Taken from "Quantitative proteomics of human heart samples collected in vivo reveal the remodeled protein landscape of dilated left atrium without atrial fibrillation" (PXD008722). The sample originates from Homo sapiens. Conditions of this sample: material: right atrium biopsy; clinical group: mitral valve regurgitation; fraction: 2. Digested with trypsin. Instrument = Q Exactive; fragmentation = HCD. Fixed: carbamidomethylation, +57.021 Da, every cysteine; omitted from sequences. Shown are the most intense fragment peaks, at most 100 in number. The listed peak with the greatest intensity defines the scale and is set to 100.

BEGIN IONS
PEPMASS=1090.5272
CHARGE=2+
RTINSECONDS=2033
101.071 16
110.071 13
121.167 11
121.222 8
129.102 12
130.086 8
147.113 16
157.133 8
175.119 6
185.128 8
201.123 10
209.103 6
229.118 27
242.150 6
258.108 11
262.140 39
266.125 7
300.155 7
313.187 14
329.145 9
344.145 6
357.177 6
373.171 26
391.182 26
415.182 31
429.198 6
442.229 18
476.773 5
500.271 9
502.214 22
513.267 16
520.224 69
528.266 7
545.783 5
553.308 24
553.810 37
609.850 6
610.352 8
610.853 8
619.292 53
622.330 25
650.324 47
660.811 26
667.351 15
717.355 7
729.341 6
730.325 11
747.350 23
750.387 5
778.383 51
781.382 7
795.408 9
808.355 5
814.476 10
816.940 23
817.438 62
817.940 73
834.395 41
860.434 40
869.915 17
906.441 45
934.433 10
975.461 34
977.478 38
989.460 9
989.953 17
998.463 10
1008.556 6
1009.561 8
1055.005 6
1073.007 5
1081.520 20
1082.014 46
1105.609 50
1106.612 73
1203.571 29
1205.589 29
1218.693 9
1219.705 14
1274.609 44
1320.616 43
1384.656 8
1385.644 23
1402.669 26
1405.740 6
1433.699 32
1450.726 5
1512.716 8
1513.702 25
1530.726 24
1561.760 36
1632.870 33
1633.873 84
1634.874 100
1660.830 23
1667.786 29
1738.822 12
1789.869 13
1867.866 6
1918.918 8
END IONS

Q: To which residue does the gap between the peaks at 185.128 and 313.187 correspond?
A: The gap amounts to 128.059; the matching residue is glutamine (Q) at residue mass 128.059.

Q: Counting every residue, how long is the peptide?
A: Peptide length = 19 residues.

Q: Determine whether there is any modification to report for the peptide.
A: No, there is none to report.

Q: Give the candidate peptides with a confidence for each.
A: {"ALQEAHQQALDDLQVEEDK": 0.99}

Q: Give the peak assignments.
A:
- y1, 147.113
- y2, 262.140
- y3, 391.182
- y4, 520.224
- y5, 619.292
- y6, 747.350
- y7, 860.434
- y8, 975.461
- y10, 1203.571
- y11, 1274.609
- y12, 1402.669
- y13, 1530.726
- y14, 1667.786
- y14(2+), 834.395
- y15, 1738.822
- y15(2+), 869.915
- y16, 1867.866
- y16(2+), 934.433
- y17(2+), 998.463
- y18(2+), 1055.005
- b2, 185.128
- b3, 313.187
- b4, 442.229
- b5, 513.267
- b6, 650.324
- b7, 778.383
- b8, 906.441
- b9, 977.478
- b10(2+), 545.783
- b11, 1205.589
- b12, 1320.616
- b12(2+), 660.811
- b13, 1433.699
- b13(2+), 717.355
- b14, 1561.760
- b14(2+), 781.382
- b15, 1660.830
- b16, 1789.869
- b17, 1918.918
- y1-18, 129.102
- y1-17, 130.086
- y3-18, 373.171
- y4-18, 502.214
- y6-18, 729.341
- y6-17, 730.325
- y12-18, 1384.656
- y12-17, 1385.644
- y13-18, 1512.716
- y13-17, 1513.702
- y17-18(2+), 989.460
- y17-17(2+), 989.953
- a2, 157.133
- a6, 622.330
- a7, 750.387
- precursor-18(2+), 1081.520
- precursor-17(2+), 1082.014
- LD-28 internal, 201.123
- AH internal, 209.103
- LD internal, 229.118
- LQ internal, 242.150
- QE internal, 258.108
- HQ internal, 266.125
- ALD internal, 300.155
- QEA internal, 329.145
- LDD internal, 344.145
- DLQ internal, 357.177
- ALDD internal, 415.182
- imm(Q), 101.071
- imm(H), 110.071

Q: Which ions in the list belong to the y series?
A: y1, y2, y3, y4, y5, y6, y7, y8, y10, y11, y12, y13, y14, y15, y16, y17 and y18.